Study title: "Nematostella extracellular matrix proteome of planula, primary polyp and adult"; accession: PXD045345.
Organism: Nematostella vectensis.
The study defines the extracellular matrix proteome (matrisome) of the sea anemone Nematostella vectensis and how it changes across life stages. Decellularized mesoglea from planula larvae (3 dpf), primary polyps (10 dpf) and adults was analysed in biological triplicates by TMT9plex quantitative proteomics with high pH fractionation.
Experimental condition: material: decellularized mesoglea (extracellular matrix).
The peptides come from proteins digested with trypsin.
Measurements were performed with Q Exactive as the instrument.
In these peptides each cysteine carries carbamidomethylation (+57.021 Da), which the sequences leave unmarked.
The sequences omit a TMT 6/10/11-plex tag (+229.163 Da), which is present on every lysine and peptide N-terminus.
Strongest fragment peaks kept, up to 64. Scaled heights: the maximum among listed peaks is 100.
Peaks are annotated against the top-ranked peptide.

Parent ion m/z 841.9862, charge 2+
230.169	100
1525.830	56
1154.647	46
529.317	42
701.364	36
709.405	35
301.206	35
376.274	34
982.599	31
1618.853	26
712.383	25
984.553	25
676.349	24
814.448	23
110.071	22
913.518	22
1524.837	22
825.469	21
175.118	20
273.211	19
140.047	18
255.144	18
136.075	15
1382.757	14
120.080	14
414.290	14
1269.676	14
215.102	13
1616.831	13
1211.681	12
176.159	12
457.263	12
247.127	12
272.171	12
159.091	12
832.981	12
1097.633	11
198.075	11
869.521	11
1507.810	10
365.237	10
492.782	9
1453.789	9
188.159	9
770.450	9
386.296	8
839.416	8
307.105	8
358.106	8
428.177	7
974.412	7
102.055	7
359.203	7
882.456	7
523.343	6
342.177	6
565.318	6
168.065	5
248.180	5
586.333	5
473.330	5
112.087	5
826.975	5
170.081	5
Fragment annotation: whole tag = 230.169; y11 = 1154.647; b3 = 529.317; b5 = 701.364; b1 = 301.206; y9 = 982.599; b8 = 984.553; b6 = 814.448; b7 = 913.518; y1 = 175.118; a1 = 273.211; y2-NH3 = 255.144; y13 = 1382.757; b2 = 414.290; y12 = 1269.676; b10 = 1211.681; y2 = 272.171; prec-H2O^2 = 832.981; b9 = 1097.633; y8 = 869.521; y7 = 770.450; a2 = 386.296; y3 = 359.203; y3-NH3 = 342.177; b4 = 586.333; imm. R-NH3 = 112.087
Assignment: ALDGDIVALNISPR [99%]
Chemical formula: C71[13C]4H128N19[15N]O23 | Theoretical neutral mass: 1681.9566 Da | Mass error: +0.8 ppm | Intensity explained: 51% | Bonds covered: 13 of 13 | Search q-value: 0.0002 | Organism: Nematostella vectensis | Observed mass: 1681.958 Da